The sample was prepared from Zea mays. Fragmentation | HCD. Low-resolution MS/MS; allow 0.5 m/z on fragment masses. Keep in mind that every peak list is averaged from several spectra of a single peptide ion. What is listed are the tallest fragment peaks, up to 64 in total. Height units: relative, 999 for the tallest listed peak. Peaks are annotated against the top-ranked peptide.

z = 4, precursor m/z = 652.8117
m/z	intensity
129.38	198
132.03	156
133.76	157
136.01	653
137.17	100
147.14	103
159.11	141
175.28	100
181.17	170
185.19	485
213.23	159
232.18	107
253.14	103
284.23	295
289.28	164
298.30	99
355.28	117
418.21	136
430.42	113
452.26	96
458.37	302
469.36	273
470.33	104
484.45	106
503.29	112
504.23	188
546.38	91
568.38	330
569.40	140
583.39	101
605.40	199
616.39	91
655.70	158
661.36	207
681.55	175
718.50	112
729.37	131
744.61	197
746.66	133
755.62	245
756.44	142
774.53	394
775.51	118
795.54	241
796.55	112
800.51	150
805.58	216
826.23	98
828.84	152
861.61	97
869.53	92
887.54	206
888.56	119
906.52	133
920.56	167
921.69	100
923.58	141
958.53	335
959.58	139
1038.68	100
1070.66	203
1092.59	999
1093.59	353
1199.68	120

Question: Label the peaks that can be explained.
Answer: 147.14 is y1+ +K, 284.23 is y2+ +H, 355.28 is y3+ +A, 469.36 is y4+ +N, 568.38 is y5+ +V, 681.55 is y6+ +L, 795.54 is y7+ +N, 923.58 is y8+ +Q, 1070.66 is y9+ +F, 1199.68 is y10+ +E, 744.61 is y12++ +C(+57.02)Q, 826.23 is y13++ +Y, 861.61 is y14++ +A, 159.11 is b2+ +SA, 546.38 is b5+ +SYH, 661.36 is b6+ +D, 774.53 is b7+ +L, 887.54 is b8+ +L, 958.53 is b9+ +A, 906.52 is y8-NH3+, 869.53 is b8-H2O+, 136.01 is imm Y, 470.33 is y4+ isotope, 569.40 is y5+ isotope, 775.51 is b7+ isotope, 796.55 is y7+ isotope, 888.56 is b8+ isotope, 959.58 is b9+ isotope

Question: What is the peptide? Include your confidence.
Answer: SASYHDLLAYC(+57.02)QEFQNLVNAHK (99%)

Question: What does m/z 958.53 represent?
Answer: That peak, m/z 958.53, is b9+: the first 9 residues (SASYHDLLA), charge 1+.

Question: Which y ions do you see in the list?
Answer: y1, y2, y3, y4, y5, y6, y7, y8, y9, y10, y12, y13 and y14.

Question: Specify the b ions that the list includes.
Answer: b2, b5, b6, b7, b8 and b9.